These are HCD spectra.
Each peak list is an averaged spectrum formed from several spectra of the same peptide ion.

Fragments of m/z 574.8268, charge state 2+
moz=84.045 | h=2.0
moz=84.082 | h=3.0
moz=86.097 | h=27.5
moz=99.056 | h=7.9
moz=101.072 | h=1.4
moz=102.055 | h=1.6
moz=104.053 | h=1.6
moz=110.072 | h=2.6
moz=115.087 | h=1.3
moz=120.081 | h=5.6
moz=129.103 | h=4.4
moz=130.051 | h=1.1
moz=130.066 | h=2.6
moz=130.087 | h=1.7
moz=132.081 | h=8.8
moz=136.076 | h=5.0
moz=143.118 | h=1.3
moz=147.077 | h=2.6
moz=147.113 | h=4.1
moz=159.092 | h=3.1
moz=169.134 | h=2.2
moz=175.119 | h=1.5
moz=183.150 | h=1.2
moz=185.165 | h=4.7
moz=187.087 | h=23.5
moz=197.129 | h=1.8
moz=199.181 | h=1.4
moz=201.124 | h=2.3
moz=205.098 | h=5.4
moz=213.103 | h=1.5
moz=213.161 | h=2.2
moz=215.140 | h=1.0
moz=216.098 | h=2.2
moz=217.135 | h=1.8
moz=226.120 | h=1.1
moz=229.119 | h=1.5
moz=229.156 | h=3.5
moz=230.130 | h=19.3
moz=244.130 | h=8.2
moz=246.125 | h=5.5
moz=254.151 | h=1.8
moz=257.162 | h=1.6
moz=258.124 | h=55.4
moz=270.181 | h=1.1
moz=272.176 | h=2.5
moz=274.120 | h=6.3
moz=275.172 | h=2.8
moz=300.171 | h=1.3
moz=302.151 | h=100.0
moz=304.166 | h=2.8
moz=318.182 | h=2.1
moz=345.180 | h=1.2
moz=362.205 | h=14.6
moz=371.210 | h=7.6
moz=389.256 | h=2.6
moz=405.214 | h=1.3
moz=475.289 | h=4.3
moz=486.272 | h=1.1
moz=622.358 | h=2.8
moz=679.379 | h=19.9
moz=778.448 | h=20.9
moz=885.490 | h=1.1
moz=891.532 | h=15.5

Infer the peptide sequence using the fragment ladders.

The uncharged mass of the precursor at m/z 574.8268 (2+) is 1147.639 Da.

y ladder as read from the C-terminus, with water plus a proton (19.018) as the base:
y1 147.113: +128.095 = K
y2 275.172: +128.059 = Q
y3 362.205: +87.033 = S
y4 475.289: +113.084 = L/I
y5 622.358: +147.069 = F
y6 679.379: +57.021 = G
y7 778.448: +99.069 = V
y8 891.532: +113.084 = L/I
Gap between the last y ion and the whole peptide (MH+): 257.11 = possibly A + W, or E + Q (order not shown)

b ladder, read from the N-terminal end, beginning with a proton (1.007):
b2 258.124: +257.117 = possibly A + W, or E + Q (order not shown)
b3 371.210: +113.086 = L/I

Putting the steps together: [gap 257.117]LVGFLSQK. This is not a full sequence. L stands for leucine or isoleucine, which have the same mass.

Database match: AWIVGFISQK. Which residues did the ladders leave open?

257.117 = AW (calculated 257.116)
Its calculated mass is 1147.639 Da, and the precursor gives 1147.639.

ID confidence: 99%
Fragment matches:
84.045 imm(Q-NH3)
84.082 imm(K-NH3)
86.097 imm(L/I)
101.072 imm(Q)
120.081 imm(F)
129.103 y1-H2O
130.087 y1-NH3
147.113 y1
159.092 imm(W)
185.165 internal IV-CO
201.124 internal IS
205.098 internal GF
213.161 internal IV
216.098 internal SQ
230.130 a2
257.162 y2-H2O
258.124 b2
270.181 internal IVG
272.176 internal WI-CO
275.172 y2
300.171 internal WI
304.166 internal VGF
318.182 internal GFI
345.180 y3-NH3
362.205 y3
371.210 b3
405.214 internal GFIS
475.289 y4
622.358 y5
679.379 y6
778.448 y7
891.532 y8